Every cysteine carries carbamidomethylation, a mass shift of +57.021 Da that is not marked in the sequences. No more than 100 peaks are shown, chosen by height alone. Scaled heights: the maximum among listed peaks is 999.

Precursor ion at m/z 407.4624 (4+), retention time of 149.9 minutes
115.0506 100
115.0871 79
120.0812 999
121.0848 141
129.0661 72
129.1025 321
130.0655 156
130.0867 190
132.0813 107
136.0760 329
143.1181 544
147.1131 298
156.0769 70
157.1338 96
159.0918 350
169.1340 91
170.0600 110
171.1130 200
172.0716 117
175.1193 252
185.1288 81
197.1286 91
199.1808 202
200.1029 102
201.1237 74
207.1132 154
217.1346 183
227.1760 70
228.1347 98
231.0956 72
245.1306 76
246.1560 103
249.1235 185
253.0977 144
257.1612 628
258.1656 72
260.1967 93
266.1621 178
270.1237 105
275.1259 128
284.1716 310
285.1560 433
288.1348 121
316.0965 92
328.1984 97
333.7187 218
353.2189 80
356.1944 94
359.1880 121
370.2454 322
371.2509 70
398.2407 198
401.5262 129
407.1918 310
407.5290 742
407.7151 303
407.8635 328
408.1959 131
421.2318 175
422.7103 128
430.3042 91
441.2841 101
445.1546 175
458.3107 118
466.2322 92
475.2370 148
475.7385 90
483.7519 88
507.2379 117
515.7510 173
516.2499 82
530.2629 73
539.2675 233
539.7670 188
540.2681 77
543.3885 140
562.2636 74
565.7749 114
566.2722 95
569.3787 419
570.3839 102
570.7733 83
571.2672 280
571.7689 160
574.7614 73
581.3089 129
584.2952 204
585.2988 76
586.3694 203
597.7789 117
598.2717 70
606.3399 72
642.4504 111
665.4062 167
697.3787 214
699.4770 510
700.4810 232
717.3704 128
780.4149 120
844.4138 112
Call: GGGILAQWM(ox)LYHHK (0.65); GGGIIAQWM(ox)LYHHK (0.35)
Leucine and isoleucine cannot be told apart here.
Observed mass: 1625.820 Da
Fragment ions (best match): 115.0506 = b2+, 129.1025 = y1-H2O+, 130.0867 = y1-NH3+, 136.0760 = imm Y, 147.1131 = y1+, 159.0918 = imm W, 172.0716 = b3+, 228.1347 = GGI internal, 257.1612 = a4+, 258.1656 = a4+ isotope, 266.1621 = y2-H2O+, 284.1716 = y2+, 285.1560 = b4+, 370.2454 = a5+, 371.2509 = a5+ isotope, 398.2407 = b5+, 421.2318 = y3+, 422.7103 = y6++, 483.7519 = y7-CH4SO++, 507.2379 = y7-NH3++, 515.7510 = y7++, 516.2499 = y7++ isotope, 571.2672 = y8-NH3++, 571.7689 = y8-NH3++ isotope, 584.2952 = y4+, 585.2988 = y4+ isotope, 697.3787 = y5+, 780.4149 = y6-CH4SO+, 844.4138 = y6+

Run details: Sample conditions: organism: Synechococcus; treatment: cyanophage infection. Proteins were proteolysed with trypsin. Recorded with HCD fragmentation (instrument: Q Exactive).